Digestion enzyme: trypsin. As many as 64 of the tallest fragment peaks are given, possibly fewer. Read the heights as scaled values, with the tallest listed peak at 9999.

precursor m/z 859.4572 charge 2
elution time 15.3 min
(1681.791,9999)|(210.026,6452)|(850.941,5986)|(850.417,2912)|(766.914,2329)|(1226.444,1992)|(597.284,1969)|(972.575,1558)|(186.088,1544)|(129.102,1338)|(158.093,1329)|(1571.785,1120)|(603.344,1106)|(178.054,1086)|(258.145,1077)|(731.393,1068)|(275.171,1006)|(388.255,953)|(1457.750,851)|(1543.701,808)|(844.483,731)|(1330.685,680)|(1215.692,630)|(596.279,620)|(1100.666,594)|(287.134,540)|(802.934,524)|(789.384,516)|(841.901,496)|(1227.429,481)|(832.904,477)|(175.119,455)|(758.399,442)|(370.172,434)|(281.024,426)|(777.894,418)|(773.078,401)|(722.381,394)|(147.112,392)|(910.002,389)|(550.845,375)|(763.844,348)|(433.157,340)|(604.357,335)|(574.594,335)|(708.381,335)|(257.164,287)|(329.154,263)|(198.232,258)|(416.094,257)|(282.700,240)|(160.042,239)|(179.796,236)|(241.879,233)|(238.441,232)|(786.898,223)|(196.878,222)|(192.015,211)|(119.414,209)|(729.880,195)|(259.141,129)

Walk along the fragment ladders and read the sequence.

Precursor m/z 859.4572, charge 2+, neutral mass 1716.900 Da.

Series: y; read from: C-terminus; start: water plus a proton (19.018):
y1 147.112: +128.094 = K
y2 275.171: +128.059 = Q
y3 388.255: +113.084 = L/I
y5 603.344: +215.089 = a mass that would fit N + T, or Q + S
y6 731.393: +128.049 = Q
y7 844.483: +113.090 = L/I
y8 972.575: +128.092 = K
y9 1100.666: +128.091 = K
y10 1215.692: +115.026 = D
The last y ion falls 502.22 short of MH+, which corresponds to a gap, not read here

b ions in order from the N-terminus, measured from a proton (1.007):
b2 186.088: +185.081 = a mass that would fit A + N, or G + Q
b3 287.134: +101.046 = T
b? 1571.785: +1284.651 = a gap, not read here
Step from the last b ion to MH+ less water: 128.11 = K

The complement of y 1215.692 lies 216.09 from b 287.134: a mass that would fit D + T, or E + S

Reading, N- to C-terminus: {185.081}T{216.09}DKKLQ{215.089}LQK (unresolved stretches are given as masses). Each L may be isoleucine.

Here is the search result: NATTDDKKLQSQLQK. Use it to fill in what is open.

Gap 185.081 -> NA (185.080)
Gap 216.09 -> TD (216.075)
Gap 215.089 -> SQ (215.091)
Whole peptide: calculated 1716.901 Da, measured 1716.900.

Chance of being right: 99%
Annotation: y1 at 147.112, y2 at 275.171, y3 at 388.255, y5 at 603.344, y6 at 731.393, y7 at 844.483, y8 at 972.575, y9 at 1100.666, y9++ at 550.845, y10 at 1215.692, y13++ at 766.914, b2 at 186.088, b3 at 287.134, b12 at 1330.685, b13++ at 722.381, b14 at 1571.785, y1-H2O at 129.102, y2-NH3 at 258.145, y13-NH3++ at 758.399, b4-H2O at 370.172, b14-NH3++ at 777.894, a2 at 158.093, a3 at 259.141, parent-NH3++ at 850.941, int TTDD at 433.157